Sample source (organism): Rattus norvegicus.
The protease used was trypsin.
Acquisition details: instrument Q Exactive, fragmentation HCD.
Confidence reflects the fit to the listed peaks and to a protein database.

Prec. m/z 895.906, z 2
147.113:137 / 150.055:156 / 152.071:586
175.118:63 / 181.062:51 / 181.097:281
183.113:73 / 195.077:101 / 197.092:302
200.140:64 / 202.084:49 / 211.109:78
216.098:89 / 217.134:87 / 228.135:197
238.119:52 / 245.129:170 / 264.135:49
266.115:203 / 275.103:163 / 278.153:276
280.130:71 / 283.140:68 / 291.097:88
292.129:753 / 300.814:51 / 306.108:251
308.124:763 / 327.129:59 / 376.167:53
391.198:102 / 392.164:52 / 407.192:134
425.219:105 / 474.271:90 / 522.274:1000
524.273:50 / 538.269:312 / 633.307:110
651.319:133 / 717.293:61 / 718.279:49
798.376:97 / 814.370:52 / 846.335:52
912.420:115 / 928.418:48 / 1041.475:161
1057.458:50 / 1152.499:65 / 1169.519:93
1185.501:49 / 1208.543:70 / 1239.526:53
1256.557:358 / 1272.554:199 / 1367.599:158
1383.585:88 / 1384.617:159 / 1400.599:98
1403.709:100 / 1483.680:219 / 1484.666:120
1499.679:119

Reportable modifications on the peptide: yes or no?
Yes. What should be reported: oxidation on M13.

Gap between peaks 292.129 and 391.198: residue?
Delta = 99.069; match: valine (V) (residue mass 99.068).

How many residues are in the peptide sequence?
The peptide has 14 residues.

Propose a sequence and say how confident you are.
* YQVQSQENFEPFM(ox)K, 98%

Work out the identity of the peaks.
147.113 -> y1; 264.135 -> a2; 275.103 -> b2-NH3; 292.129 -> b2; 391.198 -> b3; 392.164 -> internal-PFM(ox); 474.271 -> y4-CH4SO; 538.269 -> y4; 814.370 -> y6; 928.418 -> y7; 1057.458 -> y8; 1272.554 -> y10; 1383.585 -> y11-NH3; 1400.599 -> y11; 1499.679 -> y12

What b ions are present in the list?
b2 and b3.

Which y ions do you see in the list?
y1, y4, y6, y7, y8, y10, y11 and y12.